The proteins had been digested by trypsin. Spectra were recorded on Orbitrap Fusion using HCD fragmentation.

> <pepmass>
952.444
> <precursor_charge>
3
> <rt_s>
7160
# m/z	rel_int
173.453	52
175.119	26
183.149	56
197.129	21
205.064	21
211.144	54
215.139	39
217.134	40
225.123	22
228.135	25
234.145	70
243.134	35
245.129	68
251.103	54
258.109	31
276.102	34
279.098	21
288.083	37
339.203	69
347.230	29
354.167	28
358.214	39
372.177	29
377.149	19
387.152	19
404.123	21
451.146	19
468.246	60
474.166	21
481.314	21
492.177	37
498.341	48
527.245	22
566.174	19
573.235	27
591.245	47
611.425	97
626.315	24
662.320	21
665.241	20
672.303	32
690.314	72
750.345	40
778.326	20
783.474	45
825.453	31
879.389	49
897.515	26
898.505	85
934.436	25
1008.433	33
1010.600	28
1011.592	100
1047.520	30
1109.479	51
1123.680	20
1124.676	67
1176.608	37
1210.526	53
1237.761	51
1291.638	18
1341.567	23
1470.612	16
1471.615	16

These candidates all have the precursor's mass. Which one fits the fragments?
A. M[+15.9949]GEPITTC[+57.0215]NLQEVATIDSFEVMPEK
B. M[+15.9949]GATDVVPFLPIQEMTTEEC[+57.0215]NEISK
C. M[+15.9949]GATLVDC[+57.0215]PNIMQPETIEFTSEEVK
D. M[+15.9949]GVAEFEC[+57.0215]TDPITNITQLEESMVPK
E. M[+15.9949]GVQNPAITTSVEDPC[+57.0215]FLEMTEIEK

It is B, M[+15.9949]GATDVVPFLPIQEMTTEEC[+57.0215]NEISK.

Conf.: confident, 99%
Annotated peaks: 205.064 [b2]; 234.145 [y2]; 276.102 [b3]; 339.203 [internal PIQ]; 347.230 [y3]; 358.214 [internal PFL]; 377.149 [b4]; 404.123 [internal EC[+57.0215]N]; 468.246 [internal PIQE]; 474.166 [b5-H2O]; 492.177 [b5]; 527.245 [b6-CH4SO]; 573.235 [b6-H2O]; 591.245 [b6]; 626.315 [b7-CH4SO]; 662.320 [a7]; 672.303 [b7-H2O]; 690.314 [b7]; 750.345 [y6]; 879.389 [y7]; 934.436 [b9]; 1008.433 [y8]; 1047.520 [b10]; 1109.479 [y9]; 1210.526 [y10]; 1341.567 [y11]; 1470.612 [y12]; 1471.615 [y12 M+1]
Likely co-fragmented peptide: DYDGDVLIINGDIPLIR, 2+, precursor 951.00. Ions: 175.119 [y1]; 279.098 [b2]; 451.146 [b4]; 498.341 [y4]; 566.174 [b5]; 611.425 [y5]; 665.241 [b6]; 778.326 [b7]; 783.474 [y7]; 897.515 [y8]; 1010.600 [y9]; 1123.680 [y10]